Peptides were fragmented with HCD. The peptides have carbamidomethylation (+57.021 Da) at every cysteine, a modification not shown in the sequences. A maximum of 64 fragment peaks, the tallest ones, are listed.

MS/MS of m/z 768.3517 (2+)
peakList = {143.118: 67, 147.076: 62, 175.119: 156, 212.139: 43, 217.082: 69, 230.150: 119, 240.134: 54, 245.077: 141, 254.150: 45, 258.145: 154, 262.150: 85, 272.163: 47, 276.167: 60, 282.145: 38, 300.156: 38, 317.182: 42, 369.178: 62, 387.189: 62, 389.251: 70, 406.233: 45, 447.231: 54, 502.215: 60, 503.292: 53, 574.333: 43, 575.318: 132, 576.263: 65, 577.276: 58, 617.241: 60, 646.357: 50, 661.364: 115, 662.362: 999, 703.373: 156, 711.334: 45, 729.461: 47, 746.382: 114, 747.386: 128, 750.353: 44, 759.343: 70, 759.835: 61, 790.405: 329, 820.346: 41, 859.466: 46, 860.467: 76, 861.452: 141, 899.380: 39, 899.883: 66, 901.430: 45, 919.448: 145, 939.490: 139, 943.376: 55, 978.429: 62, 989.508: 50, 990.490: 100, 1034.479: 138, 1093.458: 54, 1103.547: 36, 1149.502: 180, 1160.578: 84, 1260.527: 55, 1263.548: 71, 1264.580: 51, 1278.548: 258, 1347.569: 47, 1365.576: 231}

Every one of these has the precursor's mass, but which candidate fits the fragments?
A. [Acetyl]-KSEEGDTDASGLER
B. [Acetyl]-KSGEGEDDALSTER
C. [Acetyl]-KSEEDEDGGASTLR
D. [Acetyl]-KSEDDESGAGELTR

Best fit: D
Matched b and y ions by option: 6 for A, 4 for B, 8 for C and 17 for D.

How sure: 90%
Fragment assignments:
175.119 → y1
276.167 → y2
389.251 → y3
575.318 → y5
646.357 → y6
703.373 → y7
790.405 → y8
919.448 → y9
1034.479 → y10
1149.502 → y11
1278.548 → y12
1365.576 → y13
258.145 → b2
387.189 → b3
502.215 → b4
617.241 → b5
1260.527 → b12
901.430 → y9-H2O
1347.569 → y13-H2O
240.134 → b2-H2O
369.178 → b3-H2O
143.118 → a1
230.150 → a2
759.343 → precursor-H2O^2
759.835 → precursor-NH3^2
217.082 → internal SE
245.077 → internal ED
282.145 → internal GEL-H2O
300.156 → internal GEL